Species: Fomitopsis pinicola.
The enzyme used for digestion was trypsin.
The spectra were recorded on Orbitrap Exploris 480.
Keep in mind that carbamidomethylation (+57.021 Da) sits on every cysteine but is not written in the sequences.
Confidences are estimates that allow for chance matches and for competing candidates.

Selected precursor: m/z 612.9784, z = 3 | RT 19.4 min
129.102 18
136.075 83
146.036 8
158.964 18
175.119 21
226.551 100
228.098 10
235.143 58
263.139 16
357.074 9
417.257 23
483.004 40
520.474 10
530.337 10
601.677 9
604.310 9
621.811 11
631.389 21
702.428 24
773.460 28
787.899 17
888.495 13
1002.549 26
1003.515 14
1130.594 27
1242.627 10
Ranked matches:
1. VYGSTAQQNDAATIGGKR (confident, 99%)
Molecular formula: C76H125N25O28
Mass error: +0.4 ppm
Bond coverage: 9 of 17
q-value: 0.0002
Protein: TATA-binding protein interacting (TIP20) domain-containing protein (FOMPIDRAFT_1061571, S8FI96)
Location: 406-423
Precursor neutral mass: 1835.913 Da
Assigned peaks: {"136.075": "immonium Y", "175.119": "y1", "235.143": "a2", "263.139": "b2", "417.257": "y4", "530.337": "y5", "631.389": "y6", "702.428": "y7", "773.460": "y8", "787.899": "y16++", "888.495": "y9", "1130.594": "y11"}